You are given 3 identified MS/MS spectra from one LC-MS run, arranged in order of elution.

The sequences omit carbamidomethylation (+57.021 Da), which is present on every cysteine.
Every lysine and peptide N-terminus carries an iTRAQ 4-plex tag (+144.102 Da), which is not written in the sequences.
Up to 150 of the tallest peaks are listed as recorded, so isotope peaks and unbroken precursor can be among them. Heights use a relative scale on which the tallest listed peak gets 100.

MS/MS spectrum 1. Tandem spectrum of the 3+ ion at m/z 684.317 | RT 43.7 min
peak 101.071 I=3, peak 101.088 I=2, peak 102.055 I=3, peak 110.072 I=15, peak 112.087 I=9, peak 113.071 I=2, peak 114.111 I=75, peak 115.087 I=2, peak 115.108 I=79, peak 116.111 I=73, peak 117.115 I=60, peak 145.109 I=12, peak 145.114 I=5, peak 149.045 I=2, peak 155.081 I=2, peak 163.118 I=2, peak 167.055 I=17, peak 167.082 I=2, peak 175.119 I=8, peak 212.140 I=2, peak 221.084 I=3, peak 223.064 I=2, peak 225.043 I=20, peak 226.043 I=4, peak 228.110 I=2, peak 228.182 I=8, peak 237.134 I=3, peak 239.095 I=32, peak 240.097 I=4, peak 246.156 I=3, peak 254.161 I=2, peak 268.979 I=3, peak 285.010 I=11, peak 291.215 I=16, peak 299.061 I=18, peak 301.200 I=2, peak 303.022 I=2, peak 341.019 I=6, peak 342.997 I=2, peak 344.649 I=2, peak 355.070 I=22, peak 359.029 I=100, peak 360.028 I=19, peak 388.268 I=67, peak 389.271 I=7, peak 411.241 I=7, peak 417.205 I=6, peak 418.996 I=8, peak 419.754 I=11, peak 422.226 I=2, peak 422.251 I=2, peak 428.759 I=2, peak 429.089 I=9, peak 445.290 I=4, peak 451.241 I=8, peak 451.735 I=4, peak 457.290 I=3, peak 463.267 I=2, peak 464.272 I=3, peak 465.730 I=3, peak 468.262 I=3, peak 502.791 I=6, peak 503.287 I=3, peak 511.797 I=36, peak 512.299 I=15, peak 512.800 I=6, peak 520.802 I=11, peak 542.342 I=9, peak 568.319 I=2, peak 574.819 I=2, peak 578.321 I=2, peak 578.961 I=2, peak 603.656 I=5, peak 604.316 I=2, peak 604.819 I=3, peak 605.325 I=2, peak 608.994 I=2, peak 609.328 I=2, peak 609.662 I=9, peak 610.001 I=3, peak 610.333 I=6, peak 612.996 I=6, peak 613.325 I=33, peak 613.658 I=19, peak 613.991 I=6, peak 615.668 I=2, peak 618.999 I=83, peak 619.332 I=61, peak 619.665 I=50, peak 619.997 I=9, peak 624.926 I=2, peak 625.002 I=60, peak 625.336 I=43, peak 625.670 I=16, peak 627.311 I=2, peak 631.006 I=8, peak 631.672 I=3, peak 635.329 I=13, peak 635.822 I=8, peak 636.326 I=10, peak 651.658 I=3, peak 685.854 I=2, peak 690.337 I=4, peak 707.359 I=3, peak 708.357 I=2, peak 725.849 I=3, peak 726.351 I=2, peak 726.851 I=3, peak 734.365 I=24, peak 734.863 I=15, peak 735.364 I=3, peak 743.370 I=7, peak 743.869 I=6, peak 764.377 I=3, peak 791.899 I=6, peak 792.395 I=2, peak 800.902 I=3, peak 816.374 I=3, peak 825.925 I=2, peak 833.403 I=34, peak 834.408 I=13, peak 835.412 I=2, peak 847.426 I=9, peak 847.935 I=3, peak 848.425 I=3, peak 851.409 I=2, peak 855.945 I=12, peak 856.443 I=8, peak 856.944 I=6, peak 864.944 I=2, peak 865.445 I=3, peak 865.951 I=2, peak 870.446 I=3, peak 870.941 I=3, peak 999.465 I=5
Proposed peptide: YRNEGS(+79.97)PSPRQS(+79.97)PK
Confidence: strong
Runners-up: YRNEGS(+79.97)PS(+79.97)PRQSPK (very weak)
Same sequence; the site is what is uncertain.
Molecular formula: C75[13C]6H133N25[15N]2O31P2; Calculated monoisotopic mass: 2049.9278 Da; Share of listed intensity explained: 36%; Backbone bonds with an ion: 6 of 13; Order not shown by the fragments: Y1-R2, S6-S12
Peak annotations (first sequence):
101.071,immonium Q
102.055,immonium E
112.087,immonium R-NH3
114.111,reporter ion
115.108,reporter ion
116.111,reporter ion
117.115,reporter ion
145.109,cleaved tag
291.215,y1
388.268,y2
389.271,y2 isotope
417.205,b6-H3PO4^2
419.754,y6-H3PO4^2
457.290,y3-H3PO4
463.267,y7-H3PO4^2
464.272,b2
465.730,b7-H3PO4^2
511.797,y8-H3PO4^2
512.299,y8-H3PO4^2 isotope
512.800,y8-H3PO4^2 2nd isotope
578.321,b3
635.822,b10-H3PO4^2
636.326,b10-H3PO4^2 isotope
651.658,prec-H3PO4^3
690.337,b4-NH3
707.359,b4
708.357,b4 isotope
764.377,b5
833.403,b6-H3PO4
834.408,b6-H3PO4 isotope
835.412,b6-H3PO4 2nd isotope

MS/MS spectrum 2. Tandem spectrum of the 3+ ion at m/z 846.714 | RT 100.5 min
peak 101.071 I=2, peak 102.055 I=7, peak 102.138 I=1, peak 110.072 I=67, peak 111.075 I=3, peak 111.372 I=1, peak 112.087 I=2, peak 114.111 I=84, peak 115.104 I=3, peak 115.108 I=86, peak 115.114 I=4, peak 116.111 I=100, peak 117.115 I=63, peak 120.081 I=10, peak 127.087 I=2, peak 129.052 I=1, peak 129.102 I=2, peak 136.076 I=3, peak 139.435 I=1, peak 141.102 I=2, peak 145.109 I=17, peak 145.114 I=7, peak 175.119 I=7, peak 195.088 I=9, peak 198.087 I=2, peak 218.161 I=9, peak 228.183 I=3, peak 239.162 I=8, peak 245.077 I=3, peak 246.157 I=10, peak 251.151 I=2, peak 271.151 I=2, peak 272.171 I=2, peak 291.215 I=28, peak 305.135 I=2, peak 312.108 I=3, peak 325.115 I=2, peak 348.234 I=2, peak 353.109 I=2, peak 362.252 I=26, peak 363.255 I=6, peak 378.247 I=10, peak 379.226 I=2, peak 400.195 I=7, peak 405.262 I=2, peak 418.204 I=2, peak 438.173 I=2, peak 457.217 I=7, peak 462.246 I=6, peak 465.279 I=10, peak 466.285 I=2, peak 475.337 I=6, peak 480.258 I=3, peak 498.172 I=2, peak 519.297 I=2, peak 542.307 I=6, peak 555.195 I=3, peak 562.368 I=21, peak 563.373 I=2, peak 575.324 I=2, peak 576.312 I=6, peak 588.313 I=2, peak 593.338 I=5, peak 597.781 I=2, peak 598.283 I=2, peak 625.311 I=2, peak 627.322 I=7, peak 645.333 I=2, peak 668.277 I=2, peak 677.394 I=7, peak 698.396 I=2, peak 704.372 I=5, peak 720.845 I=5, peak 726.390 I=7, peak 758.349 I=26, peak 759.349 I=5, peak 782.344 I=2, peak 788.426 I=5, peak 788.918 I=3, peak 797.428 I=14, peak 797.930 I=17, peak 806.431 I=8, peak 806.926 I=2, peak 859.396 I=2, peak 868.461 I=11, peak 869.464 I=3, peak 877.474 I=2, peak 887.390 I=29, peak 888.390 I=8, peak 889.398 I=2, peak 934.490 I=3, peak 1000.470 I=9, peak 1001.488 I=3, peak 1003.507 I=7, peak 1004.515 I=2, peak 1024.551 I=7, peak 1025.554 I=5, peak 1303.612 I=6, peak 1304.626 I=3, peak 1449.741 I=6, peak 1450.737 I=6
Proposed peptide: TFSYDEIHGQDS(+79.97)GAEDSIAK
Confidence: very strong
Molecular formula: C100[13C]6H161N26[15N]2O42P; Calculated monoisotopic mass: 2537.1203 Da; Share of listed intensity explained: 74%; Backbone bonds with an ion: 14 of 19; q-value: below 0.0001; Order not shown by the fragments: F2-S3, Y4-D5, H8-G9, Q10-S12
Peak annotations:
101.071,immonium Q
102.055,immonium E
110.072,immonium H
111.075,immonium H isotope
114.111,reporter ion
115.104,reporter ion
115.108,reporter ion
115.114,reporter ion
116.111,reporter ion
117.115,reporter ion
120.081,immonium F
136.076,immonium Y
145.109,cleaved tag
195.088,int. HG
218.161,a1
245.077,int. DE
246.157,b1
251.151,int. IH
291.215,y1
362.252,y2
363.255,y2 isotope
438.173,int. HGQD
462.246,b3-H2O
475.337,y3
480.258,b3
562.368,y4
563.373,y4 isotope
597.781,b9^2
598.283,b9^2 isotope
625.311,b4-H2O
677.394,y5
720.845,y13-H3PO4^2
758.349,b5
759.349,b5 isotope
782.344,b13-H3PO4^2
788.426,y6-H2O
806.431,y6
859.396,a6
877.474,y7
887.390,b6
888.390,b6 isotope
889.398,b6 2nd isotope
934.490,y8
1000.470,b7

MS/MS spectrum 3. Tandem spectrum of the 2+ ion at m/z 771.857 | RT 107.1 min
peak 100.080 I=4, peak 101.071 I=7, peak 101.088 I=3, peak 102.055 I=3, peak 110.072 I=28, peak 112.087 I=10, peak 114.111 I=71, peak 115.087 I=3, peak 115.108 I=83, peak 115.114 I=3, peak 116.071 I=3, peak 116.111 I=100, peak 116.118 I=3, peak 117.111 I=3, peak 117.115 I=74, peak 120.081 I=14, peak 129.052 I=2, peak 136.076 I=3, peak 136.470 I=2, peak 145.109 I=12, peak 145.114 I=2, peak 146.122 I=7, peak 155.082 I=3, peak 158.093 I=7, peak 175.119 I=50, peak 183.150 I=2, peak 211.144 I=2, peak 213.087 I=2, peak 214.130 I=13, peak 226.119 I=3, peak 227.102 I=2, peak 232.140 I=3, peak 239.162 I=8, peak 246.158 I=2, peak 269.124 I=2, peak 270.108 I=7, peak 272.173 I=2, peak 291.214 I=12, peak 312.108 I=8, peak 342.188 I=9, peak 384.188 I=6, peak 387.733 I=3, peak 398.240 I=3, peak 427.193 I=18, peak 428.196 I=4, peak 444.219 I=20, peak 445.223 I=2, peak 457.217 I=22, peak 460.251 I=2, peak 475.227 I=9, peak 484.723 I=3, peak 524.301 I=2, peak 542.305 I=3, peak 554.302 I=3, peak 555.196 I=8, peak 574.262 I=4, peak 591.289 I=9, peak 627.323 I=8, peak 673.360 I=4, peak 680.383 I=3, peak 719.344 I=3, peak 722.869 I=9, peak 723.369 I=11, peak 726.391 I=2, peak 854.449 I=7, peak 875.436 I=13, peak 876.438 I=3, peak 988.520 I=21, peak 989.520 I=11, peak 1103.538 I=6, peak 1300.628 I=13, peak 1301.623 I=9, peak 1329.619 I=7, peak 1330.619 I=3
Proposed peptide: S(+79.97)QDLGVQFPGDR
Confidence: very strong
Molecular formula: C60[13C]3H100N18[15N]O24P; Calculated monoisotopic mass: 1541.6997 Da; Share of listed intensity explained: 78%; Backbone bonds with an ion: 8 of 11; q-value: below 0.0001; Order not shown by the fragments: G5-V6, P9-D11
Peak annotations:
101.071,immonium Q
112.087,immonium R-NH3
114.111,reporter ion
115.108,reporter ion
115.114,reporter ion
116.111,reporter ion
116.118,reporter ion
117.111,reporter ion
117.115,reporter ion
120.081,immonium F
145.109,cleaved tag
155.082,int. PG
158.093,y1-NH3
175.119,y1
270.108,int. PGD
312.108,b1
342.188,b2-H3PO4
398.240,int. LGVQ
427.193,y4-NH3
428.196,y4-NH3 isotope
444.219,y4
445.223,y4 isotope
457.217,b3-H3PO4
555.196,b3
574.262,y5-NH3
591.289,y5
627.323,b5-H3PO4
719.344,y6
722.869,prec-H3PO4^2
723.369,prec-H3PO4^2 isotope
726.391,b6-H3PO4
854.449,b7-H3PO4
875.436,y8
876.438,y8 isotope
988.520,y9
989.520,y9 isotope
1103.538,y10

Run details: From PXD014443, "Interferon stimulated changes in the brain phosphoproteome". Sample: Mus musculus. Sample conditions: material: primary astrocytes; extract: singly phosphorylated peptides; fraction: 2. Peptides were produced with trypsin as the protease. Data acquired on Q Exactive.